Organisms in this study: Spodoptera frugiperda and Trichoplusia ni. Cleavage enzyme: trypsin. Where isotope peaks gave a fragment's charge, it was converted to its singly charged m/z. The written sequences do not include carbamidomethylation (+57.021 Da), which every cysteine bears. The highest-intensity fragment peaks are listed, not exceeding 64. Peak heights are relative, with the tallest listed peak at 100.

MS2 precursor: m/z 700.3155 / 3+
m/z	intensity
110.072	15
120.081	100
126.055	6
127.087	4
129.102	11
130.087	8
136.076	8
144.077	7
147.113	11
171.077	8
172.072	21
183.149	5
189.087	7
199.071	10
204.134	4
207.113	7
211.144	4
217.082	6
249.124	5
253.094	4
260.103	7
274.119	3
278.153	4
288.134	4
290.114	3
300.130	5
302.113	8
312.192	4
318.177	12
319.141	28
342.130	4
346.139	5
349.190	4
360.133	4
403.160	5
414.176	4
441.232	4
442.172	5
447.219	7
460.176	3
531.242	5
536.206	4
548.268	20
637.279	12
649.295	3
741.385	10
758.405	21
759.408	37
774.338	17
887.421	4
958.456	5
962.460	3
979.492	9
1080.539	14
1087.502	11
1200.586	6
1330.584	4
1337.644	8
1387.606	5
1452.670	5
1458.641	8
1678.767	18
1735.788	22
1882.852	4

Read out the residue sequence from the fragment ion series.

A neutral mass of 2097.925 Da follows from the precursor at m/z 700.3155 with charge 3+.

y ladder from the C-terminus, baseline water + proton = 19.018:
y1 147.113: +128.095 = K
y2 278.153: +131.040 = M
y3 349.190: +71.037 = A
y5 637.279: +288.089 = a gap (could be C(+57.02) + Q, in either order)
y6 774.338: +137.059 = H
y7 887.421: +113.083 = L/I
y8 958.456: +71.035 = A
y9 1087.502: +129.046 = E
y10 1200.586: +113.084 = L/I
y11 1337.644: +137.058 = H
y12 1452.670: +115.026 = D
y14 1678.767: +226.097 = a gap (could be E + P, in either order)
y15 1735.788: +57.021 = G
y16 1882.852: +147.064 = F
From: last y ion; to: whole peptide (MH+); difference: 216.08 = a gap (could be D + T, or E + S, in either order)

What the steps support is <216.08>FG<226.097>DHLEALH<288.089>AMK; they leave the rest open. Read L as L or I.

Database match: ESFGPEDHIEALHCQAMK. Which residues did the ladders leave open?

216.08 = ES (calculated 216.075)
226.097 = PE (calculated 226.095)
288.089 = C(cam)Q (calculated 288.089)
The whole peptide comes to 2097.925 Da, against 2097.925 measured.

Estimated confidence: very strong, 99%
Annotation: 120.081 = imm. F; 319.141 = y5^2; 1735.788 = y15; 1678.767 = y14; 774.338 = y6; 110.072 = imm. H; 637.279 = y5; 129.102 = y1-H2O; 147.113 = y1; 1087.502 = y9; 199.071 = b2-H2O; 130.087 = y1-NH3; 1337.644 = y11; 189.087 = a2; 1200.586 = y10; 217.082 = b2; 958.456 = y8; 403.160 = b4-H2O; 1452.670 = y12; 346.139 = b3-H2O; 253.094 = int. DH; 887.421 = y7; 278.153 = y2; 1882.852 = y16; 360.133 = int. CQA; 349.190 = y3; 342.130 = int. PED